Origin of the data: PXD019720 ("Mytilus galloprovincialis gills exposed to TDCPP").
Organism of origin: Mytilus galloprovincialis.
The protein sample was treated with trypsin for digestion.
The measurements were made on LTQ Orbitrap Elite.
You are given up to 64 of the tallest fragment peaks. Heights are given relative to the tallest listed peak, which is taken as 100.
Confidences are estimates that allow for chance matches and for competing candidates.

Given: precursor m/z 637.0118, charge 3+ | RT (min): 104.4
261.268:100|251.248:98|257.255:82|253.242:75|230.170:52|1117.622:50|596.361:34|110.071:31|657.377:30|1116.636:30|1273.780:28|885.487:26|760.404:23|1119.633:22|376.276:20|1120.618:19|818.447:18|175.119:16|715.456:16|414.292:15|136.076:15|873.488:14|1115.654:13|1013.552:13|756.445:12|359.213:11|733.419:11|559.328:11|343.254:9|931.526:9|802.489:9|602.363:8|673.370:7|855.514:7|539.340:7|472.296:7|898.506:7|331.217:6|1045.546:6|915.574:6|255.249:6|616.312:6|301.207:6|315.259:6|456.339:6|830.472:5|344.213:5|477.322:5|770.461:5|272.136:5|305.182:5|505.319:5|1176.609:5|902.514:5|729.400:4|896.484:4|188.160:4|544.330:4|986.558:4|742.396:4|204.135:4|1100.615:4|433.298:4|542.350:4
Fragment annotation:
| m/z | ion |
|---|---|
| 376.28 | y1 |
| 539.34 | y2 |
| 596.36 | y3 |
| 733.42 | y4 |
| 896.48 | y5 |
| 301.21 | b1 |
| 414.29 | b2 |
| 542.35 | b3 |
| 657.38 | b4 |
| 770.46 | b5 |
| 885.49 | b6 |
| 1013.55 | b7 |
| 1176.61 | b8 |
| 110.07 | Imm-H |
| 136.08 | Imm-Y |
| 230.17 | tag ion |
Leading candidate: [+229.1629]-AIQDIDQYHGYK[+229.1629] (0.99)
Mods: a TMT 6/10/11-plex tag on the N-terminus and a TMT 6/10/11-plex tag on K12; Formula: C81[13C]8H135N19[15N]2O25; Mass error: -0.6 ppm; Explained intensity: 25%; Bond coverage: 11 of 11; From protein: Collagen, type VI, alpha (MGAL_10B077242, A0A8B6CUT0)